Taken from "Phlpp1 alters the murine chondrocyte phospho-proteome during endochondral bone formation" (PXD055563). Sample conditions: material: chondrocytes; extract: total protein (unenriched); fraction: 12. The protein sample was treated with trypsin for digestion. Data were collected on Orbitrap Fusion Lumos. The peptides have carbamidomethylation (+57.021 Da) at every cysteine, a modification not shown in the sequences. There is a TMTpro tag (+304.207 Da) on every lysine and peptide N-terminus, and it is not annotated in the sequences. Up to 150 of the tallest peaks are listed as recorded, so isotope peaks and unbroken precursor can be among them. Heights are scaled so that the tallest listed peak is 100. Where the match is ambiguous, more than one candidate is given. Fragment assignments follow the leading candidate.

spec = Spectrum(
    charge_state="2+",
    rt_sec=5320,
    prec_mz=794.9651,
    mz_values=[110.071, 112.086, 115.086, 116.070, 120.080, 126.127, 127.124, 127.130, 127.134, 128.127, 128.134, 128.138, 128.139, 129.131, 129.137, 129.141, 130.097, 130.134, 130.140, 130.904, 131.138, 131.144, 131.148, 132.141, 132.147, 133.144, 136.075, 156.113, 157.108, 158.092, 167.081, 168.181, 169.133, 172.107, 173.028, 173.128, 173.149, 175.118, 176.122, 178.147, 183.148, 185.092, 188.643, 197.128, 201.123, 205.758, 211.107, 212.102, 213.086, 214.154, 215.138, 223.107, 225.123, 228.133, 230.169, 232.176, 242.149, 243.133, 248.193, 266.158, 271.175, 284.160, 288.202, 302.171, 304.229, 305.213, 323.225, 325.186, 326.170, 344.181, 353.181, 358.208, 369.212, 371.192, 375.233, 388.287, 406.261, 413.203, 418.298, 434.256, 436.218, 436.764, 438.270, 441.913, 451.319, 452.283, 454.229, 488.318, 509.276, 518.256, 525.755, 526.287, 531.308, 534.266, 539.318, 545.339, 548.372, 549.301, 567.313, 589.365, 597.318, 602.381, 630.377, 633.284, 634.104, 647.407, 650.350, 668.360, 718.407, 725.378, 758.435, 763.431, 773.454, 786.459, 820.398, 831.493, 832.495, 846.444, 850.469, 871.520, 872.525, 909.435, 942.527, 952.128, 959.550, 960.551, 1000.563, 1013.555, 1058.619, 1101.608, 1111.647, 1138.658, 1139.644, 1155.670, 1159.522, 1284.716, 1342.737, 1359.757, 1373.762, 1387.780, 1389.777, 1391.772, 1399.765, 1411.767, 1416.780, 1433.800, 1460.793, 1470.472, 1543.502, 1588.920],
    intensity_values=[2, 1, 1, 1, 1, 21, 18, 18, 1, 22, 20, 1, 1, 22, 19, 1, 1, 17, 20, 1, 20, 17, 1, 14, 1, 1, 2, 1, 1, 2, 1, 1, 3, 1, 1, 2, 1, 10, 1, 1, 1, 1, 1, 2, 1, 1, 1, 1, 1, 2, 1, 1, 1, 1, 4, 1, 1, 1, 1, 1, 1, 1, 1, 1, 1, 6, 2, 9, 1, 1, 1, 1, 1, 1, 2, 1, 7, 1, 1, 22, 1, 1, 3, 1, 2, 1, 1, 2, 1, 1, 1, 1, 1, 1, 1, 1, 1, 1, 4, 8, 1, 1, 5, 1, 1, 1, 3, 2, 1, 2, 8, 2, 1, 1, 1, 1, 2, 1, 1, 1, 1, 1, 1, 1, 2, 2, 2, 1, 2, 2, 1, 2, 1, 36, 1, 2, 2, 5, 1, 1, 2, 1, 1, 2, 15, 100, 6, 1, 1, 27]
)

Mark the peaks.
y1 +R at 175.12 | y2 +I at 288.20 | y3 +S at 375.23 | y4 +L at 488.32 | y5 +T at 589.37 | y6 +E at 718.41 | y7 +L at 831.49 | y8 +Q at 959.55 | y9 +V at 1058.62 | y10 +P at 1155.67 | b1 +E at 434.26 | b2 +P at 531.31 | b3 +V at 630.38 | b4 +Q at 758.44 | b5 +L at 871.52 | b6 +E at 1000.56 | b7 +T at 1101.61 | y1-H2O at 157.11 | y1-NH3 at 158.09 | y2-NH3 at 271.18 | y3-NH3 at 358.21 | y8-NH3 at 942.53 | a1 at 406.26 | a3 at 602.38 | precursor at 1588.92 | internal TLS-H2O at 284.16 | internal TLS at 302.17 | internal PVQ at 325.19 | internal LET-H2O at 326.17 | internal LET at 344.18 | internal QLE-H2O at 353.18 | internal QLE at 371.19 | internal PVQL at 438.27 | internal PVQLE at 567.31 | internal PVQLET at 668.36 | imm R-NH3 at 112.09 | intact tag at 305.21 | reporter at 126.13 | reporter at 127.12 | reporter at 127.13 | reporter at 127.13 | reporter at 128.13 | reporter at 128.13 | reporter at 128.14 | reporter at 128.14 | reporter at 129.13 | reporter at 129.14 | reporter at 129.14 | reporter at 130.13 | reporter at 130.14 | reporter at 131.14 | reporter at 131.14 | reporter at 131.15 | reporter at 132.14 | reporter at 132.15 | reporter at 133.14 | y1+i at 176.12 | y8+i at 960.55

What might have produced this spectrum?
EPVQLETLSIR (very strong, 99%)